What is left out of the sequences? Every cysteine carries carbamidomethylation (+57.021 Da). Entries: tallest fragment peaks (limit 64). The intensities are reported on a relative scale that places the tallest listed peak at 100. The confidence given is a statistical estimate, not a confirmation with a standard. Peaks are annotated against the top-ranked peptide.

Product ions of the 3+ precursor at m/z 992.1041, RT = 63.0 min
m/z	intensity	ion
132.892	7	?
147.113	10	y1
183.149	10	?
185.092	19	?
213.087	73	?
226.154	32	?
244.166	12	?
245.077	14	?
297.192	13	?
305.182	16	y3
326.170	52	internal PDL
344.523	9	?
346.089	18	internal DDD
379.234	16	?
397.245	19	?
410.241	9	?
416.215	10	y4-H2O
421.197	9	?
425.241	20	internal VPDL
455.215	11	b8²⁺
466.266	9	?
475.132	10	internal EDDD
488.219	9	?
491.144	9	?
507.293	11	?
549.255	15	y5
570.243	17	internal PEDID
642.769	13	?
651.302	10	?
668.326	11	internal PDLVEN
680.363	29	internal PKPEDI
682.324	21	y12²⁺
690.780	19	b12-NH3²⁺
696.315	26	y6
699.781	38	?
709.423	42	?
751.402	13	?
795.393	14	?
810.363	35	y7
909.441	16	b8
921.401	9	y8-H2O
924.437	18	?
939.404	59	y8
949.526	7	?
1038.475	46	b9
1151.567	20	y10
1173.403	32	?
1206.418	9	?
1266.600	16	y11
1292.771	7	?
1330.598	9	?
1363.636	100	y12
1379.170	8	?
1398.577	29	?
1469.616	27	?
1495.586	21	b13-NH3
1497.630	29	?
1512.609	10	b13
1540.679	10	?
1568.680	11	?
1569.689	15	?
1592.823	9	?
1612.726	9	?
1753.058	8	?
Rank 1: [Carbamyl]-APKPEDIDEEDDDVPDLVENFDEASK (90%)
Mods: carbamylation on the N-terminus; Theoretical neutral mass: 2973.2887 Da; Precursor mass error: +0.6 ppm; Bond coverage: 12 of 25; Species: Homo sapiens; Stretches of unproven order: A1-D8, E10-D13, L17-V18, D22-E23, A24-S25

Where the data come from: The sample derives from Homo sapiens. Conditions of this sample: clinical group: histologically normal; time: adult; material: monocytes; extract: basic reversed-phase peptide fractionation; method: basic reversed-phase fractionation, LTQ Orbitrap Elite; fraction: 10. The digesting enzyme was trypsin. Fragmentation = HCD.